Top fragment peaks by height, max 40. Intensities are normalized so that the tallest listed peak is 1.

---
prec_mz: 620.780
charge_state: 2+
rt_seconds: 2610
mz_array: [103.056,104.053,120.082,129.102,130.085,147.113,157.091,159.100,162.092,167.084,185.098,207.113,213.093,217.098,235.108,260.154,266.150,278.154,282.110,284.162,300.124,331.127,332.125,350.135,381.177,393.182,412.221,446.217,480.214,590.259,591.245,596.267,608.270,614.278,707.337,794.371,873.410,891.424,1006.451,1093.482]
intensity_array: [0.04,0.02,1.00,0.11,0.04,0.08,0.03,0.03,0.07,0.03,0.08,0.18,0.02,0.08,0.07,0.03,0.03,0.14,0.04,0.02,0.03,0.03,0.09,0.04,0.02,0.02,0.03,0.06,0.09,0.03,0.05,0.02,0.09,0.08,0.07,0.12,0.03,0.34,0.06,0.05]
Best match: FSDPSVQSDMK [99%]
Modified residues: none
Calculated monoisotopic mass: 1239.5442 Da
Explained intensity: 87%
Bond coverage: 10 of 10
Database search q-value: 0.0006
Order not fixed by the main ion series: none
What each peak is: 147.113 y1 +K, 278.154 y2 +M, 393.182 y3 +D, 480.214 y4 +S, 608.270 y5 +Q, 707.337 y6 +V, 794.371 y7 +S, 891.424 y8 +P, 446.217 y8(2+), 1006.451 y9 +D, 1093.482 y10 +S, 235.108 b2 +FS, 350.135 b3 +D, 129.102 y1-H2O, 130.085 y1-NH3, 590.259 y5-H2O, 591.245 y5-NH3, 873.410 y8-H2O, 217.098 b2-H2O, 332.125 b3-H2O, 207.113 a2, 266.150 PSV-H2O internal, 284.162 PSV internal, 331.127 QSD internal, 412.221 PSVQ internal, 614.278 PSVQSD internal, 104.053 immonium M, 120.082 immonium F

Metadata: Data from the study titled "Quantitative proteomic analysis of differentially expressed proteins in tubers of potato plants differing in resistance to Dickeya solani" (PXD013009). Sample: Solanum tuberosum. Conditions of this sample: material: tuber tissue. The protease here was trypsin. Spectra were acquired on Q Exactive.